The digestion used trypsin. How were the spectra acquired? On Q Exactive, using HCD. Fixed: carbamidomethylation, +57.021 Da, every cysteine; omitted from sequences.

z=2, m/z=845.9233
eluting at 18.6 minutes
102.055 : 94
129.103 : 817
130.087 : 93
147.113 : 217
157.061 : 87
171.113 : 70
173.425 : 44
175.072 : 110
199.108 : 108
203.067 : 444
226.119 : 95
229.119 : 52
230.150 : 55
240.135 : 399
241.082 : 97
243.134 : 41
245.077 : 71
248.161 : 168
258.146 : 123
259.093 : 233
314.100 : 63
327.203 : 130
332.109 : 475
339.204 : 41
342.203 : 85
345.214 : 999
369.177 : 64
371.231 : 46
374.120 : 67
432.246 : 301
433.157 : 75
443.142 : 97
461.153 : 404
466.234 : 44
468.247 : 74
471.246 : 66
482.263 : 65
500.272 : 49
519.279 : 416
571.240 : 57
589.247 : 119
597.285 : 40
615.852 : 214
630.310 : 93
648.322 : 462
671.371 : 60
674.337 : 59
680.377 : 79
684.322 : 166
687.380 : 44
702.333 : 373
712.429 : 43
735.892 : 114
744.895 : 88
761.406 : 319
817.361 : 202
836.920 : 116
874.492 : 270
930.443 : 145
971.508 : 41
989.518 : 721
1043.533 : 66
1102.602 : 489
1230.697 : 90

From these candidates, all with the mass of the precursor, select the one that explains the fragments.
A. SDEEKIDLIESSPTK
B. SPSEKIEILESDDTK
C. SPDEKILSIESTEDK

A
Count of matched b and y ions: 23 for A, 2 for B and 1 for C.

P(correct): 0.99
What each peak is:
ion	m/z
immonium E	102.055
y(1)-H2O	129.103
y(1)-NH3	130.087
y(1)	147.113
internal PT-CO	171.113
a(2)	175.072
internal PT	199.108
b(2)	203.067
internal ID	229.119
y(2)-H2O	230.150
internal EK-H2O	240.135
internal EE-H2O	241.082
internal IE	243.134
internal DE	245.077
y(2)	248.161
internal EK	258.146
internal EE	259.093
b(3)-H2O	314.100
y(3)-H2O	327.203
b(3)	332.109
internal IDL	342.203
y(3)	345.214
internal EKI	371.231
internal DEE	374.120
y(4)	432.246
a(4)	433.157
b(4)-H2O	443.142
b(4)	461.153
internal DLIE	471.246
internal EEKI	500.272
y(5)	519.279
b(5)-H2O	571.240
b(5)	589.247
y(11) 2+	615.852
b(11) 2+	630.310
y(6)	648.322
y(12)-H2O 2+	671.371
a(6)	674.337
y(12) 2+	680.377
b(6)-H2O	684.322
b(6)	702.333
y(13)-H2O 2+	735.892
y(13) 2+	744.895
y(7)	761.406
b(7)	817.361
prec-H2O 2+	836.920
y(8)	874.492
b(8)	930.443
y(9)-H2O	971.508
y(9)	989.518
b(9)	1043.533
y(10)	1102.602
y(11)	1230.697